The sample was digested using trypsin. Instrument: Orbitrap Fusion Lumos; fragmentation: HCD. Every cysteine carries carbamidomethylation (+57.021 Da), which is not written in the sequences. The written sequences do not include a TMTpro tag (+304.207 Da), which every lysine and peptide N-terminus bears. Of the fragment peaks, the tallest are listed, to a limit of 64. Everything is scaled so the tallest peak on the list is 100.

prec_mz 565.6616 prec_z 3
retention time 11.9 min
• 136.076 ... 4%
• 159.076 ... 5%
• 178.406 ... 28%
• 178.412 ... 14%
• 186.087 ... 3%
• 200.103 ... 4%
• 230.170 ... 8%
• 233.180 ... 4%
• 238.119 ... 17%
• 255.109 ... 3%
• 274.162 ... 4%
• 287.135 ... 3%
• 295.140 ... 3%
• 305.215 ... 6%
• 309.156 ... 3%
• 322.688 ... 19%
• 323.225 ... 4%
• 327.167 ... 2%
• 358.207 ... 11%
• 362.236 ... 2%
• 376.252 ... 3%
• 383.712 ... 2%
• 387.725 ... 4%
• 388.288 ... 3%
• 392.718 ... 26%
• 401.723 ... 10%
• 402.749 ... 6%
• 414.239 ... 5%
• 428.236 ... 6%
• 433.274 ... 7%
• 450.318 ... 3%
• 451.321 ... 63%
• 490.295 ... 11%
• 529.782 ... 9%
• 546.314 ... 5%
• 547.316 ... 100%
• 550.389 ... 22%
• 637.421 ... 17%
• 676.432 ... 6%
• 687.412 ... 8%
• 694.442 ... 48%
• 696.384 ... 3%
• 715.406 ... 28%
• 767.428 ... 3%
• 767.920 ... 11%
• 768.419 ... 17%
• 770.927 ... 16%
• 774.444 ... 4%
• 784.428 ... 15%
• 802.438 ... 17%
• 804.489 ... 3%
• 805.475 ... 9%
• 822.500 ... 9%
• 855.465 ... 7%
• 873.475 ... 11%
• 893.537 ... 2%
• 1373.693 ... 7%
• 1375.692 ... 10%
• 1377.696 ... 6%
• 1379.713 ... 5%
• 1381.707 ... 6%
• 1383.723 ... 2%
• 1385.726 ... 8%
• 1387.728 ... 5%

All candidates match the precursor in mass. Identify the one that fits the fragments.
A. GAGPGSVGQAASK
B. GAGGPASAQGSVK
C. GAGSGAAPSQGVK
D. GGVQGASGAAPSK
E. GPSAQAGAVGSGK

Candidate B: GAGGPASAQGSVK.

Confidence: 99%
Fragment matches:
ion	m/z
AS internal	159.076
QG internal	186.087
AQ internal	200.103
SAQ internal	287.135
cleaved tag	305.215
PASA internal	327.167
b1	362.236
y5-H2O^2	402.749
b2	433.274
y1	451.321
b3	490.295
b4	547.316
y2	550.389
y3	637.421
y4-H2O	676.432
a6	687.412
y4	694.442
b6	715.406
a7	774.444
b7-H2O	784.428
b7	802.438
y5-H2O	804.489
y5-NH3	805.475
y5	822.500
b8-H2O	855.465
b8	873.475
y6	893.537